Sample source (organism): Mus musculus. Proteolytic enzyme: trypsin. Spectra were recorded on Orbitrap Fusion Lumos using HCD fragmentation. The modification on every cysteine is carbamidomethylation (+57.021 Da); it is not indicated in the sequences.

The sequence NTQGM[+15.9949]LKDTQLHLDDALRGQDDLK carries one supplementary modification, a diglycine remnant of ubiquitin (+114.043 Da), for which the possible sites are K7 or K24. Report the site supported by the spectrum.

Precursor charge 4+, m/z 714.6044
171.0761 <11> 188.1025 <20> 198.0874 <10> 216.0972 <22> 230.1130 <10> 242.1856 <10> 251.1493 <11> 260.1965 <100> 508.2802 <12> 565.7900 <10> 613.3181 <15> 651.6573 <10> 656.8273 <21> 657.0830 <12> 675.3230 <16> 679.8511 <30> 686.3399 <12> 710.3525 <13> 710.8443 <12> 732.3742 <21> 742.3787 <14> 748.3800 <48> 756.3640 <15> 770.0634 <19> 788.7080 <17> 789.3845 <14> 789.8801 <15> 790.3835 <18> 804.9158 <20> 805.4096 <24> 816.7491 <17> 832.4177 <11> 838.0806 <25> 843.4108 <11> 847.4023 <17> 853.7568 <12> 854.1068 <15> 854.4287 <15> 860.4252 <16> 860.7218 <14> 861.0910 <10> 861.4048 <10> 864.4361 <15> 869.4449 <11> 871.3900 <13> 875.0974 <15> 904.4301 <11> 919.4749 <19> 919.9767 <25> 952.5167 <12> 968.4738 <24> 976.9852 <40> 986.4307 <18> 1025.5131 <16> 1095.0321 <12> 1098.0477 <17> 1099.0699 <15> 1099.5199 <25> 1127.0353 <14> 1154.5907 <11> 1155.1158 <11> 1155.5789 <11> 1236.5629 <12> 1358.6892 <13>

Judged by y2 at 260.1965, y13 2+ at 748.3800 and y17 2+ at 976.9852, the fit is to K7 and not to K24. The modified residue is K7: NTQGM[+15.9949]LK[+114.0429]DTQLHLDDALRGQDDLK.

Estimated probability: 0.99
Peak annotations: [(188.1025, "a2"), (198.0874, "b2-H2O"), (216.0972, "b2"), (230.1130, "int(TQ)"), (242.1856, "y2-H2O"), (251.1493, "int(LH)"), (260.1965, "y2"), (508.2802, "y9 2+"), (565.7900, "y10 2+"), (613.3181, "y16 3+"), (651.6573, "y17 3+"), (675.3230, "y6"), (679.8511, "y12 2+"), (710.3525, "p-NH3 4+"), (732.3742, "y18 3+"), (748.3800, "y13 2+"), (770.0634, "y19 3+"), (789.3845, "b20 3+"), (804.9158, "y14 2+"), (838.0806, "y21 3+"), (860.4252, "y15-NH3 2+"), (919.4749, "y16 2+"), (919.9767, "y16 2+ isotope"), (968.4738, "y17-NH3 2+"), (976.9852, "y17 2+"), (1098.0477, "y18 2+"), (1154.5907, "y19 2+"), (1358.6892, "y12")]